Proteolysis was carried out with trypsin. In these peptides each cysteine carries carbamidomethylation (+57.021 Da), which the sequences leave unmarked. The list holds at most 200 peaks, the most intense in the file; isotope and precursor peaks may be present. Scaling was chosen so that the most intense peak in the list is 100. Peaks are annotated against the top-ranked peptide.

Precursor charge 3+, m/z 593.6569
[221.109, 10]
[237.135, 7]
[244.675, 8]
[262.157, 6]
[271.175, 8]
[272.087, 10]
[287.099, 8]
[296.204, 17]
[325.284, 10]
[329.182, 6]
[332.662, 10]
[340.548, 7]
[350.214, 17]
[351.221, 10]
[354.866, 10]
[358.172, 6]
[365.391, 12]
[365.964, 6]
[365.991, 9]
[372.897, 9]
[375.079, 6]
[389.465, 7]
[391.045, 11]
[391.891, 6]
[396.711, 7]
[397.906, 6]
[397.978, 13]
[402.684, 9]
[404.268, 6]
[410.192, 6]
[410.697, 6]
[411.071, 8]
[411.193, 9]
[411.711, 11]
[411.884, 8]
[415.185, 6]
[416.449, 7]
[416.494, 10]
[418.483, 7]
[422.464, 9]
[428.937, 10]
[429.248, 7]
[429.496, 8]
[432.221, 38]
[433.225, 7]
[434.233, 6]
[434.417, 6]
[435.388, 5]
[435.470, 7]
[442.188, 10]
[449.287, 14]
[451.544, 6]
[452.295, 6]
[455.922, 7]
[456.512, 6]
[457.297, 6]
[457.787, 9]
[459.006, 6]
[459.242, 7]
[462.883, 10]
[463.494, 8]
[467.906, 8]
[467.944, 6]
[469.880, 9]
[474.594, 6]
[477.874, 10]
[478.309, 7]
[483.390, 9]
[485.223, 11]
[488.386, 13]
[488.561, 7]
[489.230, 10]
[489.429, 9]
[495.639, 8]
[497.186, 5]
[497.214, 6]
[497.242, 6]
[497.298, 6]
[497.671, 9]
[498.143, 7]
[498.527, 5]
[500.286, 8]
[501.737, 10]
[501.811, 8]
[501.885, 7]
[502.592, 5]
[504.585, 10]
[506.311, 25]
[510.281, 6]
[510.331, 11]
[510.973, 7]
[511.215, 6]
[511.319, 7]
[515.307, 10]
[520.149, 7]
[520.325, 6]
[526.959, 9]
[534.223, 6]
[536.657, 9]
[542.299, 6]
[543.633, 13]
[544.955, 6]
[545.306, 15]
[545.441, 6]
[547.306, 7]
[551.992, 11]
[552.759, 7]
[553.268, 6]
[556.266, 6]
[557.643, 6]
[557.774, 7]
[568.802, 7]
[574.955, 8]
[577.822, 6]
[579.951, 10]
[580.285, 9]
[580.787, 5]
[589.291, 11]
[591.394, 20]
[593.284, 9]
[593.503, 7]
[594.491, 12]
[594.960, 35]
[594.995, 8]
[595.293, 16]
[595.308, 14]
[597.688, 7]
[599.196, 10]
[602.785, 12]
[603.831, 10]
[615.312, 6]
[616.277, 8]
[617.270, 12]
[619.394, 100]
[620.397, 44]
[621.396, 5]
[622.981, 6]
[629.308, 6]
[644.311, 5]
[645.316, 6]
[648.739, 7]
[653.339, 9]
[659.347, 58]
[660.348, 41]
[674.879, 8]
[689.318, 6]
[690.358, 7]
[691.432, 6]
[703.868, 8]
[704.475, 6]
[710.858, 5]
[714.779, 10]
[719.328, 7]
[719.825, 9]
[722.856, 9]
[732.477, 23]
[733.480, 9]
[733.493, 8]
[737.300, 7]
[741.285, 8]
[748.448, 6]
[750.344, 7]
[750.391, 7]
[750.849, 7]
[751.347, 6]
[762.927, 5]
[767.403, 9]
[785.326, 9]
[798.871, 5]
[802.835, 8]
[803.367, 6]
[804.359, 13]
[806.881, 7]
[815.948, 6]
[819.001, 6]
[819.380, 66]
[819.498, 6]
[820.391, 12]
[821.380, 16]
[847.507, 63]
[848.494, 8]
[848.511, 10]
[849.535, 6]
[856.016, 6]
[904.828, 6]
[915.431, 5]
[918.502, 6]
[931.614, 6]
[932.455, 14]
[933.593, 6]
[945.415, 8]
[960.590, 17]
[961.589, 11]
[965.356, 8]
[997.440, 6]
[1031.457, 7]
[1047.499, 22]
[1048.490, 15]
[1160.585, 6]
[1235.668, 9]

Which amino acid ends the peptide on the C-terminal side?
Lysine (K)

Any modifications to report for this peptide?
No, there is none to report.

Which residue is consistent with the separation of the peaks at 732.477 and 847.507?
The gap is 115.030, which matches aspartate (D), residue mass 115.027.

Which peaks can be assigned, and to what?
y4 = 432.221; y5 = 545.306; y6 = 659.347; y7 = 819.380; y7++ = 410.192; y8 = 932.455; y9 = 1047.499; y10 = 1160.585; b2 = 237.135; b4 = 449.287; b5 = 506.311; b6 = 619.394; b7 = 732.477; b8 = 847.507; b9 = 960.590; y3-NH3 = 358.172; y8-NH3 = 915.431; y7++ isotope = 410.697; y4 isotope = 433.225; b6 isotope = 620.397; b6 2nd isotope = 621.396; y6 isotope = 660.348; b7 isotope = 733.480; y7 isotope = 820.391; b8 isotope = 848.511; b9 isotope = 961.589

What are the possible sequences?
VHIVGILDICNLGNNK
Probability: 0.99

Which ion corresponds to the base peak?
m/z: 619.394 | Ion: b6 | Description: the first 6 residues (VHIVGI), charge 1+

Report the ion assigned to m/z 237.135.
Peak m/z 237.135 -> b2: the first 2 residues (VH), charge 1+.

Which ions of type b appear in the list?
b2, b4, b5, b6, b7, b8 and b9.

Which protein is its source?
RPA-related protein RADX (RADX, Q6NSI4), residues 825 to 840.